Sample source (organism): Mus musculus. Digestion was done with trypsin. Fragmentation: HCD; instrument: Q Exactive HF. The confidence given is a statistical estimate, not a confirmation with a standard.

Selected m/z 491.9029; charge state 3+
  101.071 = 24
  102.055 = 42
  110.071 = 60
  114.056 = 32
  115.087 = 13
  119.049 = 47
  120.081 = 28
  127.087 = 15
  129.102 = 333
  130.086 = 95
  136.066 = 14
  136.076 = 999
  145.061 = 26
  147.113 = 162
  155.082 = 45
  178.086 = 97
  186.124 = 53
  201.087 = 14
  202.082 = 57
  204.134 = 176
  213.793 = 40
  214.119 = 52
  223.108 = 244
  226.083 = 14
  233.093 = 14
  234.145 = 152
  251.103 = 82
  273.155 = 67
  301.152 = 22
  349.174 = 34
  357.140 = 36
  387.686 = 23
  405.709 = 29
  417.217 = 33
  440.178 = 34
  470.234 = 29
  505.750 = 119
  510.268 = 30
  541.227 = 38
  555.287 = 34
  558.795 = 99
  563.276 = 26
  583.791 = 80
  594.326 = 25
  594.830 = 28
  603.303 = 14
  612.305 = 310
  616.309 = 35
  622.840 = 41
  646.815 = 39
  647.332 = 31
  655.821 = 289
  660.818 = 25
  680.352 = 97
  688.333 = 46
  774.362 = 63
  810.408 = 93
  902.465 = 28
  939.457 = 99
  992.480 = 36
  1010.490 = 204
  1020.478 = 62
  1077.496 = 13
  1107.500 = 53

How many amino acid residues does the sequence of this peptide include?
The peptide is 14 residues long.

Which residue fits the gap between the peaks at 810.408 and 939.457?
Gap of 129.049 observed, consistent with residue mass 129.043 for glutamate (E).

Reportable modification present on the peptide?
None.

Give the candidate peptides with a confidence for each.
1. YSGGVAEYRASEGK - 0.99

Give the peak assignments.
m/z 136.08: immonium Y
m/z 129.10: y1-H2O
m/z 612.31: y12^2
m/z 655.82: y13^2
m/z 223.11: a2
m/z 1010.49: y9
m/z 204.13: y2
m/z 147.11: y1
m/z 505.75: y9^2
m/z 939.46: y8
m/z 130.09: y1-NH3
m/z 810.41: y7
m/z 251.10: b2
m/z 583.79: y11^2
m/z 202.08: internal SGG
m/z 186.12: y2-H2O
m/z 214.12: internal GGV
m/z 102.06: immonium E
m/z 646.82: y13-H2O^2
m/z 992.48: y9-H2O
m/z 555.29: y10^2
m/z 405.71: y7^2
m/z 470.23: y8^2
m/z 145.06: internal SG
m/z 301.15: internal SGGV
m/z 201.09: internal AE
m/z 603.30: y12-H2O^2
m/z 233.09: b2-H2O

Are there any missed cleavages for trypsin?
After R9; 1 in total.

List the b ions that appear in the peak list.
b2.

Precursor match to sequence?
Calc. m/z 491.9038, error -1.8 ppm.